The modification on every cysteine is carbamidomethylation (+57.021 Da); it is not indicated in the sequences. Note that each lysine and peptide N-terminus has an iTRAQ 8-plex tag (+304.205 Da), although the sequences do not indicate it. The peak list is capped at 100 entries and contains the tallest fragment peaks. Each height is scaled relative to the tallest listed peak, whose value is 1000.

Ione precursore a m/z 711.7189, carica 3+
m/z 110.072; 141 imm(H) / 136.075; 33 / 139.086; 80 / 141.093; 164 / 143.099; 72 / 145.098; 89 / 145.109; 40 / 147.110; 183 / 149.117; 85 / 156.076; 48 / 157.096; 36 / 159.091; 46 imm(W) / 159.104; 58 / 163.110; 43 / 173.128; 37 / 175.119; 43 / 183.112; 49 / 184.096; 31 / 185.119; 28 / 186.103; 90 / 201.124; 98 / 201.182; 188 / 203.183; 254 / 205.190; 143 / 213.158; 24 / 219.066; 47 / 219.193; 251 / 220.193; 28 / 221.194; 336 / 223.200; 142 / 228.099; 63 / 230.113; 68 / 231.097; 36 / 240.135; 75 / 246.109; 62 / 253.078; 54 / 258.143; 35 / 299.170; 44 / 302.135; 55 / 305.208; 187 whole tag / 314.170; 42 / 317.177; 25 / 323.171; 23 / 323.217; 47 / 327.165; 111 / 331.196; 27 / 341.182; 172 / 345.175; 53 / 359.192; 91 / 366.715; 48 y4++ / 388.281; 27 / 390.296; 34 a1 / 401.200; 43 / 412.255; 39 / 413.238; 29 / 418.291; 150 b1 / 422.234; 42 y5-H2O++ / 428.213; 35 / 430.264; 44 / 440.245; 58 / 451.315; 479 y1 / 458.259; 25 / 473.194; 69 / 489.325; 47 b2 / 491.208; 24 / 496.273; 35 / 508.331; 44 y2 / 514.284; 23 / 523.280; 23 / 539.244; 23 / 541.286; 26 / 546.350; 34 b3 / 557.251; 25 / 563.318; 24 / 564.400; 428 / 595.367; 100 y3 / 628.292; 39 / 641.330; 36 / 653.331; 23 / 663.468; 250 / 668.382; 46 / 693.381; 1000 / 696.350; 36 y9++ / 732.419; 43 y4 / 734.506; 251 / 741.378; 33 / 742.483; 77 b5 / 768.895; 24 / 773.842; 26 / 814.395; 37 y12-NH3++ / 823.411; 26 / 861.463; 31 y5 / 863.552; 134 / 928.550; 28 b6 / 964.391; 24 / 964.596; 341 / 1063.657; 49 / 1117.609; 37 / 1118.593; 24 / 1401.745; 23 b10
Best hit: IAGPVWNTEEHSGK (near certain)
Mods: only the fixed ones
Calculated monoisotopic mass: 2132.1476 Da
Precursor mass error: -6.0 ppm
Bond coverage: 10 of 13
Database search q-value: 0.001
Taxon: Penaeus vannamei
Neutral mass: 2132.135 Da
Order taken from the database: P4-V5, N7-E9

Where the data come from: The sample was prepared from Penaeus vannamei. Experimental condition: material: hepatopancreas; treatment: white spot syndrome virus infection; time: 12 h post infection. For digestion, trypsin was used. Mass spectrometer: Q Exactive HF.